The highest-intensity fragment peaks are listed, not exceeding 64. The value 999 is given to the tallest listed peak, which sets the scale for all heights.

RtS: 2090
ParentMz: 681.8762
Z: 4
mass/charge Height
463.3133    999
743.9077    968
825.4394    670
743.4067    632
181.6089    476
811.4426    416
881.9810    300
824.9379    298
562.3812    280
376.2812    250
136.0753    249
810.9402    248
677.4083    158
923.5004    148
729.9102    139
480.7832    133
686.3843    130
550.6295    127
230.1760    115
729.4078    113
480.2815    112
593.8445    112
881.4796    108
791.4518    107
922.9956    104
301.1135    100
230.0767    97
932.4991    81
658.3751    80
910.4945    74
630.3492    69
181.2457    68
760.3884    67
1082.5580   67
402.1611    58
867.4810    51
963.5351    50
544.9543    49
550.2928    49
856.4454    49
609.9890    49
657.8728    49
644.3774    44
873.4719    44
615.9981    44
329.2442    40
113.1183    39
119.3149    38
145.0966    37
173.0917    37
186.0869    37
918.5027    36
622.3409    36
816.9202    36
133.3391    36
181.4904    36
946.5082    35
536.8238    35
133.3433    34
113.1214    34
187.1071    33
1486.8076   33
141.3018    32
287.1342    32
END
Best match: (+229.16)-VVYRPDINQGNYLTANDVSK(+229.16), 99%
PTMs: a TMT 6/10/11-plex tag on the N-terminus and a TMT 6/10/11-plex tag on K20 | Error: +4.0 ppm | Intensity explained: 58% | Bonds covered: 14 of 19 | Protein match: Outer membrane protein assembly factor BamE (bamE, P0A937)
Fragment assignments:
136.0753 → imm Y
145.0966 → int TA-CO
173.0917 → int TA
186.0869 → int QG
187.1071 → int VS
230.0767 → int ND
287.1342 → int TAN
301.1135 → int AND
329.2442 → b1
376.2812 → y1
402.1611 → int TAND
463.3133 → y2
480.2815 → b6++
480.7832 → b6++ 13C
536.8238 → b7++
562.3812 → y3
593.8445 → b8++
657.8728 → b9++
677.4083 → y4
686.3843 → b10++
743.4067 → b11++
743.9077 → b11++ 13C
791.4518 → y5
824.9379 → b12++
881.4796 → b13++
922.9956 → b14-H2O++
923.5004 → b14-NH3++
946.5082 → y7-NH3
963.5351 → y7

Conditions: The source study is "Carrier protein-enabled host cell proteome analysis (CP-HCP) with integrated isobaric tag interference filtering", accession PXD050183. The biological material was derived from Escherichia coli. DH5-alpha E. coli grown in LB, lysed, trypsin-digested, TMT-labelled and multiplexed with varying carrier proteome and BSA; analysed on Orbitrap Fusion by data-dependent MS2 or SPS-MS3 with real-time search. Experimental condition: strain: DH5-alpha; material: cell lysate digest; medium: LB broth. Digestion: trypsin. Spectra were acquired by HCD fragmentation; the instrument was Orbitrap Fusion.